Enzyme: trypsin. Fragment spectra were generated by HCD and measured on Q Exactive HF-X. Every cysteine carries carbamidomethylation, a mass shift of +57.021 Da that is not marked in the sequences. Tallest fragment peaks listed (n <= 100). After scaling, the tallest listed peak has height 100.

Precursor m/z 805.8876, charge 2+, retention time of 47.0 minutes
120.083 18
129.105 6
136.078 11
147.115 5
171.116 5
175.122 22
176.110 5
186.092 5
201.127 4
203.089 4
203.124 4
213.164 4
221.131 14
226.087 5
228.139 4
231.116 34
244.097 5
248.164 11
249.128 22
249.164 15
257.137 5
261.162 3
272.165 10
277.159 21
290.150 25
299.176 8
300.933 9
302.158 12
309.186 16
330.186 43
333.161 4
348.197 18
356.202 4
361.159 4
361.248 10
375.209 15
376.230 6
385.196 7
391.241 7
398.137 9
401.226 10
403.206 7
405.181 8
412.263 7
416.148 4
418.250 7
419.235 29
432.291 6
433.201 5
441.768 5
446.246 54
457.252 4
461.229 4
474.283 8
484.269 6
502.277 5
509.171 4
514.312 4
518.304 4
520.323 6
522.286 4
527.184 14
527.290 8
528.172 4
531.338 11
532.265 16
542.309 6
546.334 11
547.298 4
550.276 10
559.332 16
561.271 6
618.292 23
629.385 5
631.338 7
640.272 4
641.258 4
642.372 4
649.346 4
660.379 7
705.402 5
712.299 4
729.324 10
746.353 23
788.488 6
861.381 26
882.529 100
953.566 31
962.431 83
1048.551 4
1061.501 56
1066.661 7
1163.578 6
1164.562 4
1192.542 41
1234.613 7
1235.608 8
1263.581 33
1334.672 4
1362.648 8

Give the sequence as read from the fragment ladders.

The precursor, m/z 805.8876 with charge state 2+, has neutral mass 1609.761 Da.

Reading from the C-terminal end, the y series starts at water plus a proton (19.018):
y1 175.122: +156.104 = R
y2 290.150: +115.028 = D
y3 405.181: +115.031 = D
y? 561.271: +156.090 = possibly R, or G + V (order not shown)
y? 618.292: +57.021 = G
y? 746.353: +128.061 = Q
y? 861.381: +115.028 = D
y? 962.431: +101.050 = T
y? 1061.501: +99.070 = V
y? 1192.542: +131.041 = M
y? 1263.581: +71.039 = A
y? 1362.648: +99.067 = V
Between the last y ion and the whole peptide (MH+): 248.12 = possibly F + T (order not shown)

b ladder, starting at 1.007 for a proton, read from the N-terminus:
b2 249.128: +248.121 = possibly F + T (order not shown)
b3 348.197: +99.069 = V
b4 419.235: +71.038 = A
b5 550.276: +131.041 = M
b6 649.346: +99.070 = V

Together the steps give {248.121}VAMVTDQG{156.090}DDR, with each open stretch written as its mass.

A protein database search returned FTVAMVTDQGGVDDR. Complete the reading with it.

248.121 Da is FT, whose residues add up to 248.116.
156.090 Da is GV, whose residues add up to 156.090.
Total: 1609.741 Da calculated, 1609.761 Da from the precursor.

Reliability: 99%
Annotated peaks: 175.122 [y1], 290.150 [y2], 405.181 [y3], 561.271 [y5], 618.292 [y6], 746.353 [y7], 861.381 [y8], 962.431 [y9], 1061.501 [y10], 1192.542 [y11], 1263.581 [y12], 1362.648 [y13], 249.128 [b2], 348.197 [b3], 419.235 [b4], 550.276 [b5], 649.346 [b6], 729.324 [y7-NH3], 231.116 [b2-H2O], 330.186 [b3-H2O], 401.226 [b4-H2O], 532.265 [b5-H2O], 631.338 [b6-H2O], 221.131 [a2], 391.241 [a4], 171.116 [internal VA], 186.092 [internal QG], 201.127 [internal TV], 203.089 [internal AM], 272.165 [internal TVA], 302.158 [internal VAM], 403.206 [internal TVAM], 120.083 [F immonium]
Probable second peptide in the scan: ENGDELAPGVNQLVR, 2+, precursor 805.93. Ions: 244.097 [b2], 416.148 [b4], 629.385 [y5], 882.529 [y8], 953.566 [y9]